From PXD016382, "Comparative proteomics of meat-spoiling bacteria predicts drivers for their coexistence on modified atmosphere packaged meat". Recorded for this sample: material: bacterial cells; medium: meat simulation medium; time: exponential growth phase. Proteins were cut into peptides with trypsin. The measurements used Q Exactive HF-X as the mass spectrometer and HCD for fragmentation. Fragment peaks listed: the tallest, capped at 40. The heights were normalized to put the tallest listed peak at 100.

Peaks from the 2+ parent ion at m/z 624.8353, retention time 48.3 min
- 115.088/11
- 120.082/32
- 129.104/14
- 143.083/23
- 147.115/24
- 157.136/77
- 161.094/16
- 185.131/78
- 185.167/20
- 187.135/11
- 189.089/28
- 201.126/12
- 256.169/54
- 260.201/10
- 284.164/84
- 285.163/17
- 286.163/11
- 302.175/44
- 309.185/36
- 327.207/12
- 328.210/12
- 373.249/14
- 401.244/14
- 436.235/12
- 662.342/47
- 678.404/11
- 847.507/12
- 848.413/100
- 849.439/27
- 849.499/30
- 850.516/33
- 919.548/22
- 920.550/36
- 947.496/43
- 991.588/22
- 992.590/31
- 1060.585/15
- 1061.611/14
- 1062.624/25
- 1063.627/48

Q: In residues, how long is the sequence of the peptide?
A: 11 amino acid residues.

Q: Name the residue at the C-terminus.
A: It is lysine (K).

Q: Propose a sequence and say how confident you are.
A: TSLVWGDETIK (confident)

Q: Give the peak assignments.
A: 284.164 b3-H2O; 662.342 y6; 302.175 b3; 947.496 y8; 189.089 b2; 147.115 y1; 161.094 a2; 1060.585 y9; 373.249 a4; 401.244 b4; 129.104 y1-H2O; 260.201 y2